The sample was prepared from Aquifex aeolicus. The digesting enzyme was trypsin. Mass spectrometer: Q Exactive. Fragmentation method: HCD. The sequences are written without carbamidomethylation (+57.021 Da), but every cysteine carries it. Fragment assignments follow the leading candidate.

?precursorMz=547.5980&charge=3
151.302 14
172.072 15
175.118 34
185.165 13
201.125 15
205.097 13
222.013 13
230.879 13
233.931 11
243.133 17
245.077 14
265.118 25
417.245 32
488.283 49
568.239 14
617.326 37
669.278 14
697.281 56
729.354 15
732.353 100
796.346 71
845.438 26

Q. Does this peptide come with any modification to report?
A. No, none.

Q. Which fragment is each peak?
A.
175.118  y1 +R
417.245  y3 +LE
488.283  y4 +A
617.326  y5 +E
732.353  y6 +D
845.438  y7 +I
568.239  b5
697.281  b6 +E
796.346  b7 +V
243.133  internal LE
245.077  internal DE

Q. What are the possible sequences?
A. {"TAHEEEVIDEALER": 0.99}

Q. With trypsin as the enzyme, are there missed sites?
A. Missed cleavages: none.

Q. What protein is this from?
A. Glutamate-1-semialdehyde 2,1-aminomutase (hemL, O66998), residues 403 to 416.

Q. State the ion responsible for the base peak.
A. The peak at m/z 732.353 is y6: the last 6 residues (DEALER), charge 1+.